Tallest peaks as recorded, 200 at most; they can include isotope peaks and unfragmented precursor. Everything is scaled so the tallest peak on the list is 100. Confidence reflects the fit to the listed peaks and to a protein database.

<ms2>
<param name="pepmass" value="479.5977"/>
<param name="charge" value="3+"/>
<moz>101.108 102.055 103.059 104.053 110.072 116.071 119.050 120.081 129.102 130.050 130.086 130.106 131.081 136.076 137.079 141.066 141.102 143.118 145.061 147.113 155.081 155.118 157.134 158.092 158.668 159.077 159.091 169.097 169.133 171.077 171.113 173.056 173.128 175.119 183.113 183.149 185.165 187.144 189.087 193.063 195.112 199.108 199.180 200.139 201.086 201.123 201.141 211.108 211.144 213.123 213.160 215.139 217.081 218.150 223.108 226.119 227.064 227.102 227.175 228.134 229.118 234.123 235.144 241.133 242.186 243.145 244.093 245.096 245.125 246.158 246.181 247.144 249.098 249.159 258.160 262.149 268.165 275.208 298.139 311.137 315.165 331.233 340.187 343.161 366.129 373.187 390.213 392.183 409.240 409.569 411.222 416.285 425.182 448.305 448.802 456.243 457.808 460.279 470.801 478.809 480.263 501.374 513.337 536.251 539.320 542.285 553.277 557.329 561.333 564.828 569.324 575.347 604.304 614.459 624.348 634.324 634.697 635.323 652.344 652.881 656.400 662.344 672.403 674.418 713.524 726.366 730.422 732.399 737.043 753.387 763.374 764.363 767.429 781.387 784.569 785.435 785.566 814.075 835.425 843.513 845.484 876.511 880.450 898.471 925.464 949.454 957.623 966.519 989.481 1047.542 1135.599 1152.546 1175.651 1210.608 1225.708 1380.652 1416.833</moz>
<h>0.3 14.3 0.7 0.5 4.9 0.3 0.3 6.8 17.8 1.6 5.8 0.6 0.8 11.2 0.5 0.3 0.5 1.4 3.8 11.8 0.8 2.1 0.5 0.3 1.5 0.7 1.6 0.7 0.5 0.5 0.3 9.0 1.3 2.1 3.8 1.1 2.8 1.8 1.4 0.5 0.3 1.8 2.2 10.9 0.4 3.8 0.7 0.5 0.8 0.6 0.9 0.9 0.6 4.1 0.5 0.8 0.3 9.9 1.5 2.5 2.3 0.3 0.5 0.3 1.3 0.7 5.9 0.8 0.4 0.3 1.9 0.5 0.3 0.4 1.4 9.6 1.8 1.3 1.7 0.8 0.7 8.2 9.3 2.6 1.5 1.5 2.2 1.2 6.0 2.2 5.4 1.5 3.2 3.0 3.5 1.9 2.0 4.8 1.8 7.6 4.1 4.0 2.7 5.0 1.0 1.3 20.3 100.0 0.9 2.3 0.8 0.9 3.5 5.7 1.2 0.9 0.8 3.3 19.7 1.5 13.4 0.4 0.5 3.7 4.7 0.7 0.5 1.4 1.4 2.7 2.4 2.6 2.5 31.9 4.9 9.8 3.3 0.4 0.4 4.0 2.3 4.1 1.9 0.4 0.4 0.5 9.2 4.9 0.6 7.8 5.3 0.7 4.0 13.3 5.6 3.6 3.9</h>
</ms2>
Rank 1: KNFYVEVPELAK
How sure: almost certain, 98%
PTMs: none
Formula: C68H105N15O19
Theoretical neutral mass: 1435.7711 Da
From protein: Probable ATP-dependent RNA helicase DDX46 (DDX46, Q7L014)
Position in protein: 333-344
Protein's organism: Homo sapiens
Precursor neutral mass: 1435.771 Da
Residues whose order the peaks leave open: K1-N2
Annotated peaks: 147.11 is y1+, 218.15 is y2+, 331.23 is y3+, 460.28 is y4+, 557.33 is y5+, 656.40 is y6+, 785.44 is y7+, 243.15 is b2+, 390.21 is b3+, 553.28 is b4+, 652.34 is b5+, 781.39 is b6+, 880.45 is b7+, 129.10 is y1-H2O+, 130.09 is y1-NH3+, 200.14 is y2-H2O+, 201.12 is y2-NH3+, 539.32 is y5-H2O+, 767.43 is y7-H2O+, 226.12 is b2-NH3+, 373.19 is b3-NH3+, 536.25 is b4-NH3+, 635.32 is b5-NH3+, 763.37 is b6-H2O+, 764.36 is b6-NH3+, 101.11 is a1+, 624.35 is a5+, 753.39 is a6+, 199.11 is int. PE-CO, 211.11 is int. VE-H2O, 227.10 is int. PE, 229.12 is int. VE, 311.14 is int. FY, 340.19 is int. PEL, 392.18 is int. YVE, 411.22 is int. PELA, 425.18 is int. NFY, 102.06 is E immonium, 120.08 is F immonium, 136.08 is Y immonium, 103.06 is E immonium isotope, 130.11 is y1-H2O+ isotope, 137.08 is Y immonium isotope, 201.14 is y2-H2O+ isotope

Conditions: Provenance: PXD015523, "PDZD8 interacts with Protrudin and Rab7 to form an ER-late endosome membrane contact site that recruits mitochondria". Sample source (organism): Homo sapiens. Sample details: strain: HCT116; material: cells; treatment: DSP crosslinking; extract: immunoprecipitation, on-bead tryptic digest. Enzymatic digestion was performed using trypsin. Measured on Q Exactive Plus. Where isotope peaks gave a fragment's charge, it was converted to its singly charged m/z.